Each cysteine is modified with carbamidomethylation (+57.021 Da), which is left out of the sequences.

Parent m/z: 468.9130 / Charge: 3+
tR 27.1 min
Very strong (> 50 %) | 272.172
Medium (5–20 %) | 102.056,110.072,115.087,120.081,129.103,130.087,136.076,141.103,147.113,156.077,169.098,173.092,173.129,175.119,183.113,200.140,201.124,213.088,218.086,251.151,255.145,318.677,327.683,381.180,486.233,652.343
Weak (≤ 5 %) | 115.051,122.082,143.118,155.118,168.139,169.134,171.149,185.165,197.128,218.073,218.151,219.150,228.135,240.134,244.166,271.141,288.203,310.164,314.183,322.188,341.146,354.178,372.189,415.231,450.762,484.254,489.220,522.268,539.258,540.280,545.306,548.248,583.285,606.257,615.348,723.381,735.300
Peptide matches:
  EK(+114.04)NPVAPAPDPR [0.99]
Mods: a diglycine remnant of ubiquitin on K2
Calculated mass: 1403.7157 Da
Precursor error: +1.0 ppm
Explained intensity: 37%
Bonds covered: 8 of 11
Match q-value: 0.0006
From protein: Small subunit processome component 20 homolog (UTP20, O75691)
Measured neutral mass: 1403.717 Da
Order taken from the database: E1-K2, P7-A8, P9-D10
Annotated peaks: a1 at 102.056, y1 at 175.119, internal APA at 240.134, y2-NH3 at 255.145, y2 at 272.172, b2-H2O at 354.178, b2 at 372.189, internal PAPD at 381.180, y4 at 484.254, b3 at 486.233, b4 at 583.285, y6 at 652.343, y7 at 723.381

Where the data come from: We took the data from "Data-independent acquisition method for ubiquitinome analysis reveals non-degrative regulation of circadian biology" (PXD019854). The sample comes from Homo sapiens. Experimental condition: strain: U2OS; material: cells; treatment: MG132 (proteasome inhibitor); dose: 10 µM; time: 4 h; medium: DMEM with 10% fetal bovine serum; extract: diGly (K-ε-GG) antibody enrichment; fraction: pool P1. Enzyme: trypsin. These are HCD spectra acquired on Q Exactive.